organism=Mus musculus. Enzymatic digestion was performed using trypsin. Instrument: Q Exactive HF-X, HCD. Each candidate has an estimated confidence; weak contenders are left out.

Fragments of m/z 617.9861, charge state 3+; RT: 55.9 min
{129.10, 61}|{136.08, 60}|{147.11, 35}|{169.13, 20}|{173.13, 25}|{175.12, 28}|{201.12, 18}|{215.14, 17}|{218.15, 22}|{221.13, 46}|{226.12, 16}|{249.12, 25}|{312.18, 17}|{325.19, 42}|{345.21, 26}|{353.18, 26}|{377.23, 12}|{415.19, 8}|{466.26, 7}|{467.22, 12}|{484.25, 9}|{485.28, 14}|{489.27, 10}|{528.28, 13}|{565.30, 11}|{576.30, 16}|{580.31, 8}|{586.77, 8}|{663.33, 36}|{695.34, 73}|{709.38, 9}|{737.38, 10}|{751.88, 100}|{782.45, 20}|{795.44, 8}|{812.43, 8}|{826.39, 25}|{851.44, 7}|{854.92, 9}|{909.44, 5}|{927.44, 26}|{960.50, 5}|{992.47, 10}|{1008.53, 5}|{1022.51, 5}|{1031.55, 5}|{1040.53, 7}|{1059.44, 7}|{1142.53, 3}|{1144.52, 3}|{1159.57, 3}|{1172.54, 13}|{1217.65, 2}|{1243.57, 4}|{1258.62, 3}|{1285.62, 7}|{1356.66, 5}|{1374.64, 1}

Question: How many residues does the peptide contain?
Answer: Length: 18 residues.

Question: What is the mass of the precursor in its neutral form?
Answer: Evaluating 3 × (m/z − 1.00728) gives 1850.936 Da.

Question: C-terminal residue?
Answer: K = lysine.

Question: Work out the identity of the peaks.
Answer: 147.11 -> y1, 345.21 -> y3, 489.27 -> y5, 576.30 -> y6, 663.33 -> y7, 826.39 -> y8, 927.44 -> y9, 1040.53 -> y10, 484.25 -> b5, 812.43 -> b8, 129.10 -> y1-H2O, 909.44 -> y9-H2O, 1022.51 -> y10-H2O, 467.22 -> b5-NH3, 580.31 -> b6-NH3, 136.08 -> Y immonium

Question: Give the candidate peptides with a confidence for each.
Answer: QALNGLSQLTYSSGSPTK, probability 99%